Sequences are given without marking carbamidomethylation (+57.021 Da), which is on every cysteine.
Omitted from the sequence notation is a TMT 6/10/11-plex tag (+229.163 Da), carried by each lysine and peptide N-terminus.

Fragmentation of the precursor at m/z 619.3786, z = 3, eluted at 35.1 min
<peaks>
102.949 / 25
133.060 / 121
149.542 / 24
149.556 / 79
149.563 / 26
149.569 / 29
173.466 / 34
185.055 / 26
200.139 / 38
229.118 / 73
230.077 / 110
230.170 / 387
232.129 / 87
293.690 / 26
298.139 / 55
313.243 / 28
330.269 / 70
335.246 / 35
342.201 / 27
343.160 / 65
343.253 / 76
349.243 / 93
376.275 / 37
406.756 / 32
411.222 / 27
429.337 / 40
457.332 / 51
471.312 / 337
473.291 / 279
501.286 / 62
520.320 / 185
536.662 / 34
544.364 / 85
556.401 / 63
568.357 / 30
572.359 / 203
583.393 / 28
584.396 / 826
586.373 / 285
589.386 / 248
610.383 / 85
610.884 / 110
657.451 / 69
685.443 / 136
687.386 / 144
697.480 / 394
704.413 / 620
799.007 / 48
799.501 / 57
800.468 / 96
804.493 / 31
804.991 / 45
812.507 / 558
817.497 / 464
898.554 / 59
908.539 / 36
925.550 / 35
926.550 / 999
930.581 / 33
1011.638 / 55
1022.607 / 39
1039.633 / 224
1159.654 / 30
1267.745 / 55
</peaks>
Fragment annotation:
* 133.06 = y1
* 232.13 = y2
* 589.39 = y3
* 704.41 = y4
* 817.50 = y5
* 930.58 = y6
* 1159.65 = y8
* 343.25 = b1
* 471.31 = b2
* 584.40 = b3
* 697.48 = b4
* 812.51 = b5
* 926.55 = b6
* 1039.63 = b7
* 1267.75 = b9
* 572.36 = y3-NH3
* 687.39 = y4-NH3
* 800.47 = y5-NH3
* 908.54 = b6-H2O
* 1022.61 = b7-NH3
* 804.49 = b10-NH3²⁺
* 556.40 = a3
* 898.55 = a6
* 1011.64 = a7
* 229.12 = int ID
* 230.08 = int DN
* 342.20 = int LID
* 343.16 = int IDN
* 429.34 = int KV-CO
* 457.33 = int KV
* 473.29 = int DK
* 586.37 = int LDK
* 685.44 = int LDKV
* 230.17 = cleaved tag
* 804.99 = b10-NH3²⁺ iso1
Suggested sequence: IQLIDNLLDKVN
Chance of being right: 0.99
Formula: C78[13C]8H148N18[15N]2O24 | Calculated mass: 1855.1184 Da | Intensity explained: 83% | Cleavages seen: 11 of 11 | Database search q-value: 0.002 | Cleavage: one end was not made by the enzyme | Stretches of unproven order: none

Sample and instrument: The specimen is from Thermochaetoides thermophila. Recorded for this sample: strain: CGMCC 3.17990; material: mycelium; medium: CCM medium; time: 3 days growth; temperature: 30, 50 and 55 °C mixed in one TMT set; fraction: 17. Enzymatic digestion was performed using trypsin. Spectra were recorded on Q Exactive Plus using HCD fragmentation.